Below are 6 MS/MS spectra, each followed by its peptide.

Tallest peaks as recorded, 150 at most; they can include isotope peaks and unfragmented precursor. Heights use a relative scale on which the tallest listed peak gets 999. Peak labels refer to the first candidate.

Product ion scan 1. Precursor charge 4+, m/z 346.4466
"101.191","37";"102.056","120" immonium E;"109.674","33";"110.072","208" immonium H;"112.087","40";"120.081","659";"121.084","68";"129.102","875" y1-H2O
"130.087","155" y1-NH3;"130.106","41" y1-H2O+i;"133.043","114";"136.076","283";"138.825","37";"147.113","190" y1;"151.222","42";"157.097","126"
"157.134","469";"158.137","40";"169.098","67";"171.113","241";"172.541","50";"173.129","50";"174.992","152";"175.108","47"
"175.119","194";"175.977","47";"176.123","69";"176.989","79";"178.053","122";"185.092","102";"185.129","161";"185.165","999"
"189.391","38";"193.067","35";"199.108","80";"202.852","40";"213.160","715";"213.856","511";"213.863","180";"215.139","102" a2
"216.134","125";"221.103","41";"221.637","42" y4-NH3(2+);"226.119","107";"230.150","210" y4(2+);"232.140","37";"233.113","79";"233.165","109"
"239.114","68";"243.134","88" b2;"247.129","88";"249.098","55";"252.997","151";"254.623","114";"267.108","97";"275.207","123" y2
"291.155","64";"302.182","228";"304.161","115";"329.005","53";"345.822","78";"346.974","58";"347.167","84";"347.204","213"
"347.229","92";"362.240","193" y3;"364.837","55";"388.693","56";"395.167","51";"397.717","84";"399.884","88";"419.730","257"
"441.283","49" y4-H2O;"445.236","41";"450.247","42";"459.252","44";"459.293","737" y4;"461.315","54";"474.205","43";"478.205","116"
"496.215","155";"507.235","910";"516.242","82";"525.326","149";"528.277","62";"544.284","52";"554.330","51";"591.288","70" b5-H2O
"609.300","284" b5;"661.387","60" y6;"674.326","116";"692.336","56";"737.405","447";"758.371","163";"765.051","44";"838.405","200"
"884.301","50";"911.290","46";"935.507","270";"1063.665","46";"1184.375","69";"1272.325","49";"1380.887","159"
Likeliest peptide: IEHQTITTPSKK
Confidence in the match: 99%
Error: +0.6 ppm; Precursor neutral mass: 1381.757 Da

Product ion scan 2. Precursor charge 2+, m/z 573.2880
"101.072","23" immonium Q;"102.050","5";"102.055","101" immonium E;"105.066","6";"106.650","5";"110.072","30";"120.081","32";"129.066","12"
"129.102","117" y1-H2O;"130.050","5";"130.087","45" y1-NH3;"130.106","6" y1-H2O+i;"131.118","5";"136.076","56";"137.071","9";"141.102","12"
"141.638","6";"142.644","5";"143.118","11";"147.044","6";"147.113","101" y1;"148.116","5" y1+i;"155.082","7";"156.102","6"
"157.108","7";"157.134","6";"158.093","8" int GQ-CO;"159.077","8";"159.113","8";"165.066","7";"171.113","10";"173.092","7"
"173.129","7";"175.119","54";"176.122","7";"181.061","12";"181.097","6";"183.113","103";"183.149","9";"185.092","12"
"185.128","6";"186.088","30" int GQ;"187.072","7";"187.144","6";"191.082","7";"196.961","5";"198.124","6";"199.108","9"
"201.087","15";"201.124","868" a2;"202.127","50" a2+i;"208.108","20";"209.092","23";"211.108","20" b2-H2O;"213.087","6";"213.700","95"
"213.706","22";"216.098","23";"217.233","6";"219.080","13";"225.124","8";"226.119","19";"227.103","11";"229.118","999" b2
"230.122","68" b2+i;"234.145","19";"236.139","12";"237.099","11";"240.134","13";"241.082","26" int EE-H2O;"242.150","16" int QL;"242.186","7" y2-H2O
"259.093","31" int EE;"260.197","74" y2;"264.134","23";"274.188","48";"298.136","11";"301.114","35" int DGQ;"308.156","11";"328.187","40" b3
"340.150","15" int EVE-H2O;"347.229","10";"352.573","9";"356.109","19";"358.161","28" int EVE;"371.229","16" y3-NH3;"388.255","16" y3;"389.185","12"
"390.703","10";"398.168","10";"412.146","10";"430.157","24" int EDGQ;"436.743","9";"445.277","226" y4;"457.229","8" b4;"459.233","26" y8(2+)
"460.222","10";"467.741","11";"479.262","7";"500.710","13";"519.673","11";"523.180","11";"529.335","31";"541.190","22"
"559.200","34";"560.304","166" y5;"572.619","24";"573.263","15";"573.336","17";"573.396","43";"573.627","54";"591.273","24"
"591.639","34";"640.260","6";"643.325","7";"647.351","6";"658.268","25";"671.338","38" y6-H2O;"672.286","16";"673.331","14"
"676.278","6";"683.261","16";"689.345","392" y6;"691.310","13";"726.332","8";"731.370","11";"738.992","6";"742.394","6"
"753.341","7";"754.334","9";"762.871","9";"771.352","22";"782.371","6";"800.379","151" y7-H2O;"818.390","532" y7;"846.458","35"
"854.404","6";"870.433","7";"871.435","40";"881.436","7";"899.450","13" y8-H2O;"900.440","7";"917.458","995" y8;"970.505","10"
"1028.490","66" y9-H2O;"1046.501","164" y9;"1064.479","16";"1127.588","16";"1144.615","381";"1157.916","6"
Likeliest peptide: VEVEEDGQLK
Confidence in the match: 99%
Error: +0.2 ppm; Precursor neutral mass: 1144.561 Da

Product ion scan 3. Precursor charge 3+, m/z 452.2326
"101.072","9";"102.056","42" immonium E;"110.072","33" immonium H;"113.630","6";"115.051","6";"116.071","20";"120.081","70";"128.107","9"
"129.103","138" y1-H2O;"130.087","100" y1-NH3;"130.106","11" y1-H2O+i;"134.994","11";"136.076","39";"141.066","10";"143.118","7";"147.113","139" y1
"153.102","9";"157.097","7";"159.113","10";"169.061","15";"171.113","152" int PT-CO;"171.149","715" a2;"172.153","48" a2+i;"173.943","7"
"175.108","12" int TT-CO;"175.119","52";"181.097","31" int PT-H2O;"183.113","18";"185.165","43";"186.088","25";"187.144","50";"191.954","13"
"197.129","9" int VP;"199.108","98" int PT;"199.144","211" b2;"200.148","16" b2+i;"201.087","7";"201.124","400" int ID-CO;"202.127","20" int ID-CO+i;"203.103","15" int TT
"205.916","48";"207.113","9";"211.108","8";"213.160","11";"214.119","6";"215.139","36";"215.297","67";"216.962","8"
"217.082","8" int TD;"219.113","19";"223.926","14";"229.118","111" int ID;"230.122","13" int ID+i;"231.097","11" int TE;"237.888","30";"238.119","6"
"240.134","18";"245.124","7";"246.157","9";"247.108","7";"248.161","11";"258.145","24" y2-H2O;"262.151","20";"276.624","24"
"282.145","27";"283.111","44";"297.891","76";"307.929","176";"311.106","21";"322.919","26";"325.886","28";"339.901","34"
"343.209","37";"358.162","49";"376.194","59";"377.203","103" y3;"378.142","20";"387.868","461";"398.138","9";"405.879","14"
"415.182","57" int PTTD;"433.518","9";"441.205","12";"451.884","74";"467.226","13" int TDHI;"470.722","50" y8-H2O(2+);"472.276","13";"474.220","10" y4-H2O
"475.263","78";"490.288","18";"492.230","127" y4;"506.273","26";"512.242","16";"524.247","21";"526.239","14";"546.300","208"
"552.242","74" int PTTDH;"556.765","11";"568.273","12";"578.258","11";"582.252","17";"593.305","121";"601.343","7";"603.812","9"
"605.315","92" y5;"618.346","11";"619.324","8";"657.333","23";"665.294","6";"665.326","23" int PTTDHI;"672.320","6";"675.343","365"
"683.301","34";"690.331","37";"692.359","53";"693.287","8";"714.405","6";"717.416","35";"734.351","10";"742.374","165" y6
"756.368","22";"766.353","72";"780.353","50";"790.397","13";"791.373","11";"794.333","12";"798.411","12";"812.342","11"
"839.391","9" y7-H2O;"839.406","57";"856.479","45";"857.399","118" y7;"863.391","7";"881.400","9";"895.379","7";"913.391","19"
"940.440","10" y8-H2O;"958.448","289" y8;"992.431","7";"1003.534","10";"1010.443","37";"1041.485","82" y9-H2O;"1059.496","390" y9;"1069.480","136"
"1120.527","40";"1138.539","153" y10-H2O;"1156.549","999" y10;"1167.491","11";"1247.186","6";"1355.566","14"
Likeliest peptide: VVPTTDHIDTEK
Confidence in the match: 99%
Error: -1.2 ppm; Precursor neutral mass: 1353.676 Da

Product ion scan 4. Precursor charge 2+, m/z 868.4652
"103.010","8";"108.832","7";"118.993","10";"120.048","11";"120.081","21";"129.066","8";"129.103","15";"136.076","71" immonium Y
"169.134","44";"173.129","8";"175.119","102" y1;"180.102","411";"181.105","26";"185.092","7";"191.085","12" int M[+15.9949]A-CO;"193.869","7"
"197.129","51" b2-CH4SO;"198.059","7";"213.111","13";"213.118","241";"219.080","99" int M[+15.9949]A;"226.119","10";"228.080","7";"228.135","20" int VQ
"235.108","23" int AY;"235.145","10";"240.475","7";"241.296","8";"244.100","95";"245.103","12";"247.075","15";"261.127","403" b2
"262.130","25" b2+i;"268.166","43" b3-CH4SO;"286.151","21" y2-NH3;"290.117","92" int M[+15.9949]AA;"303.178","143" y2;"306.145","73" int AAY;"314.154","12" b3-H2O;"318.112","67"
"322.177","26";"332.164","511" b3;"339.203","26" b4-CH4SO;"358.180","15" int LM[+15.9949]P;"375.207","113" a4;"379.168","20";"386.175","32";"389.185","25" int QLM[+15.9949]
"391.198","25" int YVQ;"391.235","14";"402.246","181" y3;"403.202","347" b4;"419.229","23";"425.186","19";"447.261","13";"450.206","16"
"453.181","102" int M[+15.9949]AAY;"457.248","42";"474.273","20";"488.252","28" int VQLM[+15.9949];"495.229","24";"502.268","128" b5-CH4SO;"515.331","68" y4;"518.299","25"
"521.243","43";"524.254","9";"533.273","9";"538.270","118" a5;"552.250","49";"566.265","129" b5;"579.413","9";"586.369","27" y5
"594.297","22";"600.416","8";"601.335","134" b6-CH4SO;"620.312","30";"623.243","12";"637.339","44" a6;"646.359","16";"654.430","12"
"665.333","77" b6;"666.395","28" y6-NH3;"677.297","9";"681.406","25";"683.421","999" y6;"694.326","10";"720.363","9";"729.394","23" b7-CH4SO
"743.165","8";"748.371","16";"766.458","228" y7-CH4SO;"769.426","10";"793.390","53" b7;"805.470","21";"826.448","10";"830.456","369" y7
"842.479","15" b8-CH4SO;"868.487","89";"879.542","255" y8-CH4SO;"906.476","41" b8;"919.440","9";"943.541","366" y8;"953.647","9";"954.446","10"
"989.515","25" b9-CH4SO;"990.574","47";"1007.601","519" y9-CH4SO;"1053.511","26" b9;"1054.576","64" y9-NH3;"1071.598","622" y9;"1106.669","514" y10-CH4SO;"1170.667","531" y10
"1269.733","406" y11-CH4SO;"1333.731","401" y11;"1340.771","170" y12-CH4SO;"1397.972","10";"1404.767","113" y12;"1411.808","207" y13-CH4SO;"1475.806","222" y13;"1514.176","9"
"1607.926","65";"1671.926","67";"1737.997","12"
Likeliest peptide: LM[+15.9949]AAYVQLM[+15.9949]PALVQR
Confidence in the match: 99%
Error: -0.1 ppm; Precursor neutral mass: 1734.916 Da

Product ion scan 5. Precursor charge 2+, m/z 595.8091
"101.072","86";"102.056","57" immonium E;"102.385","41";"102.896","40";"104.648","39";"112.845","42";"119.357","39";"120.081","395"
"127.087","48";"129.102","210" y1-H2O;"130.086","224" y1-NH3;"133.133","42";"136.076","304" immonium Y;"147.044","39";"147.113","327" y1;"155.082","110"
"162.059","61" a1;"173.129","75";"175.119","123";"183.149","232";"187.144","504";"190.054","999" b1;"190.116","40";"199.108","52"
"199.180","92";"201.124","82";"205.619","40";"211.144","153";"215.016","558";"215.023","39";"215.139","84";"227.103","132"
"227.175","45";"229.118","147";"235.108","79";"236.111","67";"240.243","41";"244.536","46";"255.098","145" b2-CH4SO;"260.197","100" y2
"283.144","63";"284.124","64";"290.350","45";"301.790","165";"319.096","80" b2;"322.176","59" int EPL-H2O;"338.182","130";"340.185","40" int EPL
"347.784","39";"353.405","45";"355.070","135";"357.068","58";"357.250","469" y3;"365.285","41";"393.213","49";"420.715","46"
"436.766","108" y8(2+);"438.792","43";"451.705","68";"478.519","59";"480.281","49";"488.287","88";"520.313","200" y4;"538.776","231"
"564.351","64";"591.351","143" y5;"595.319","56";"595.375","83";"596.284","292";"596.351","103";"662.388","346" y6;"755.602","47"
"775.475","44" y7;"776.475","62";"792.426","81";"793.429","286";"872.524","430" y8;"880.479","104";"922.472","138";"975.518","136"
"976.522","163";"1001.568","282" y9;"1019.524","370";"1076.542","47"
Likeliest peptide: [+42.0106]-M[+15.9949]EPLAAYPLK
Confidence in the match: 99%
Error: -1.4 ppm; Precursor neutral mass: 1189.604 Da

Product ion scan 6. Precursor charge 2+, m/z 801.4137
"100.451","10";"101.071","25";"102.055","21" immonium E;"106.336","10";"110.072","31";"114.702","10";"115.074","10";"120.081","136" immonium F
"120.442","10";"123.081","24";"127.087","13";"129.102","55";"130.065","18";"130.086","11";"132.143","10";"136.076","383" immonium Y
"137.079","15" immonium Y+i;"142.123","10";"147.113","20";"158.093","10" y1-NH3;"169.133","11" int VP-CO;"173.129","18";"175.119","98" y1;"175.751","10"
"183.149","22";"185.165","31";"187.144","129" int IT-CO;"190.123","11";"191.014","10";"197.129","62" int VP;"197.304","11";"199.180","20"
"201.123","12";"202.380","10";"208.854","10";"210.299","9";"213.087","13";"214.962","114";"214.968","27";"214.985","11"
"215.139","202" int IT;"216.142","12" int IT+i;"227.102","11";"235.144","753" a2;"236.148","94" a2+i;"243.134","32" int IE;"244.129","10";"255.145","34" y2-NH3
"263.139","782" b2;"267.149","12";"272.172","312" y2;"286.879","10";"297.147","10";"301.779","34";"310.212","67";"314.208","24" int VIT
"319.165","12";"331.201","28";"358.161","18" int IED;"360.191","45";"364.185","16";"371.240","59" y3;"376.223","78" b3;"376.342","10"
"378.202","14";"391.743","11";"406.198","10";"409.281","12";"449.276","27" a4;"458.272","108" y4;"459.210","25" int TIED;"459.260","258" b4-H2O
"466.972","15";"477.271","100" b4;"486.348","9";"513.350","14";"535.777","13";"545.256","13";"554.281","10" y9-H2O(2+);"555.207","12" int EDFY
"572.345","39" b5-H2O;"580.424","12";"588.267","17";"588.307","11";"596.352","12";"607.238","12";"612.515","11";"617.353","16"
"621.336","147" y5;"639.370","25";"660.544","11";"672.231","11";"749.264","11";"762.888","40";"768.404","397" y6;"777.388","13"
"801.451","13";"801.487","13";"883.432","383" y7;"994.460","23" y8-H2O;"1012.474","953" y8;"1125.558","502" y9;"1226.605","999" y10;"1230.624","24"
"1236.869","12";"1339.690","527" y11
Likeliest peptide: YVITIEDFYSVPR
Confidence in the match: 99%
Error: -0.5 ppm; Precursor neutral mass: 1600.813 Da

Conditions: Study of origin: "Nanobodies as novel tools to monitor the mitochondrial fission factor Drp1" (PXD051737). Sampled organism(s): Homo sapiens. The digest was prepared with trypsin. Acquired on Q Exactive HF. Where isotope peaks gave a fragment's charge, it was converted to its singly charged m/z.